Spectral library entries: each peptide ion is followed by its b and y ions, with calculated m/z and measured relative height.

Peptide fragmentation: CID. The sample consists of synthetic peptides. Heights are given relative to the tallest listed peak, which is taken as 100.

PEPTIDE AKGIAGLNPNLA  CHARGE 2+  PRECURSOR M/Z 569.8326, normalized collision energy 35
203.14 2 y(2)
370.24 5 b(4)
411.75 2 b(9)^2
414.23 24 y(4)
441.28 9 b(5)
468.77 10 b(10)^2
498.30 2 b(6)
525.31 100 b(11)^2
528.28 29 y(5)
611.39 33 b(7)
641.36 1 y(6)
698.38 6 y(7)
725.43 28 b(8)
769.42 8 y(8)
822.48 1 b(9)
936.53 10 b(10)
939.53 3 y(10)

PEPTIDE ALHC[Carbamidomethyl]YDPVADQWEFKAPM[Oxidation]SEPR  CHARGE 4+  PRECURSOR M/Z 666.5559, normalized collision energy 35
272.17 8 y(2)
311.16 3 y(8)^3
318.14 1 y(5)^2
366.67 17 y(6)^2
380.66 8 b(6)^2
402.19 5 y(7)^2
429.18 18 b(7)^2
465.22 31 y(11)^3
466.24 15 y(8)^2
478.72 41 b(8)^2
488.25 6 y(4)
507.91 10 y(12)^3
514.24 33 b(9)^2
539.77 33 y(9)^2
546.25 18 y(13)^3
569.93 41 y(14)^3
571.75 16 b(10)^2
602.95 5 y(15)^3
604.29 86 y(10)^2
620.95 3 b(15)^3
635.28 64 y(5)
644.63 3 b(16)^3
645.28 10 b(5)
676.98 1 b(17)^3
697.33 68 y(11)^2
725.99 6 b(18)^3
728.82 82 b(12)^2
732.33 15 y(6)
755.00 2 b(19)^3
760.31 21 b(6)
761.36 25 y(12)^2
781.35 1 y(19)^3
793.34 29 b(13)^2
798.02 5 b(20)^3
803.37 6 y(7)
818.87 41 y(13)^2
827.03 1 y(20)^3
854.39 100 y(14)^2
857.36 13 b(7)
866.87 10 b(14)^2
903.93 3 y(15)^2
931.47 8 y(8)
952.45 15 y(16)^2
956.43 29 b(8)
966.44 36 b(16)^2
1027.47 13 b(9)
1078.54 15 y(9)
1142.49 6 b(10)
1196.52 1 b(20)^2
1270.55 6 b(11)

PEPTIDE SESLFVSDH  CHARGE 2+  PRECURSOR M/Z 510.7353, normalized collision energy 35
217.08 48 b(2)
229.11 7 y(4)^2
271.10 5 y(2)
304.11 15 b(3)
358.14 38 y(3)
359.18 5 y(6)^2
402.70 5 y(7)^2
417.20 13 b(4)
457.20 50 y(4)
467.22 3 y(8)^2
564.27 15 b(5)
604.27 80 y(5)
663.33 17 b(6)
717.36 18 y(6)
750.37 2 b(7)
804.39 100 y(7)

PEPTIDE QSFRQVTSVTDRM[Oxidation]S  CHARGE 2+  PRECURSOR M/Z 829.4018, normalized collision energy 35
409.19 30 y(3)
703.36 20 b(12)^2
724.33 50 y(6)
776.88 20 b(13)^2
811.36 100 y(7)
1249.62 70 b(11)

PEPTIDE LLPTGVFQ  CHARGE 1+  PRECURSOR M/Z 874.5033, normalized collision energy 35
294.14 2 y(2)
450.23 2 y(4)
581.37 26 b(6)
648.34 100 y(6)
728.43 20 b(7)

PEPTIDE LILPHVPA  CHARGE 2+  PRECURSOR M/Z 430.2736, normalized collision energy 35
187.11 8 y(2)
227.18 47 b(2)
260.65 2 y(5)^2
286.18 1 y(3)
317.19 8 y(6)^2
340.26 13 b(3)
373.73 2 y(7)^2
385.75 2 b(7)^2
423.24 2 y(4)
520.29 32 y(5)
574.37 1 b(5)
633.37 100 y(6)
673.44 11 b(6)
746.46 2 y(7)

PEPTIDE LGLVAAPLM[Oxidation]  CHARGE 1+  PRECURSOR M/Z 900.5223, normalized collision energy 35
279.14 2 y(2)
376.19 100 y(3)
383.27 1 b(4)
447.23 24 y(4)
454.30 2 b(5)
518.26 11 y(5)
525.34 22 b(6)
617.33 3 y(6)
622.39 3 b(7)
730.42 2 y(7)
735.48 23 b(8)

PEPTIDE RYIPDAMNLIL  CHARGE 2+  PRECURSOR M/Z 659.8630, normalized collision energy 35
245.19 4 y(2)
358.27 1 y(3)
424.21 1 b(7)^2
433.26 9 b(3)
472.31 2 y(4)
481.23 2 b(8)^2
530.31 2 b(4)
537.77 60 b(9)^2
594.32 100 b(10)^2
603.35 5 y(5)
645.34 3 b(5)
847.41 3 b(7)
886.47 8 y(8)
961.46 3 b(8)
1074.54 19 b(9)

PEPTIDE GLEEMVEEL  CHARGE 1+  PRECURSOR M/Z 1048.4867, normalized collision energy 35
390.19 2 y(3)
429.20 2 b(4)
489.26 3 y(4)
560.24 7 b(5)
620.30 3 y(5)
659.31 35 b(6)
749.34 2 y(6)
788.35 37 b(7)
878.38 2 y(7)
917.39 100 b(8)

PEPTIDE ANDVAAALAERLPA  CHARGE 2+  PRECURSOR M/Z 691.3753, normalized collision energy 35
300.19 6 y(3)
301.11 2 b(3)
456.29 18 y(4)
471.22 3 b(5)
491.79 1 y(10)^2
542.26 29 b(6)
585.34 25 y(5)
598.33 28 b(12)^2
613.29 8 b(7)
646.85 42 b(13)^2
655.86 12 y(13)^2
656.37 8 y(6)
726.38 2 b(8)
769.46 13 y(7)
797.42 10 b(9)
840.49 19 y(8)
911.53 4 y(9)
926.46 11 b(10)
982.57 3 y(10)
1082.56 14 b(11)
1195.64 100 b(12)
1196.66 58 y(12)

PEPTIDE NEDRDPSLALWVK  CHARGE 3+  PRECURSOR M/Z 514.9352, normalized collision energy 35
216.63 6 y(3)^2
244.09 12 b(2)
246.18 2 y(2)
273.18 2 y(4)^2
308.69 4 y(5)^2
315.63 5 b(5)^2
359.12 2 b(3)
364.15 3 b(6)^2
365.24 18 y(6)^2
407.67 18 b(7)^2
408.75 4 y(7)^2
432.26 16 y(3)
457.28 30 y(8)^2
464.21 21 b(8)^2
499.73 19 b(9)^2
545.34 32 y(4)
556.27 6 b(10)^2
592.84 6 y(10)^2
616.38 66 y(5)
630.25 16 b(5)
649.31 6 b(11)^2
650.36 100 y(11)^2
698.85 4 b(12)^2
714.88 13 y(12)^2
727.30 1 b(6)
729.47 25 y(6)
814.33 12 b(7)
816.50 6 y(7)
913.55 2 y(8)
927.42 2 b(8)
998.45 2 b(9)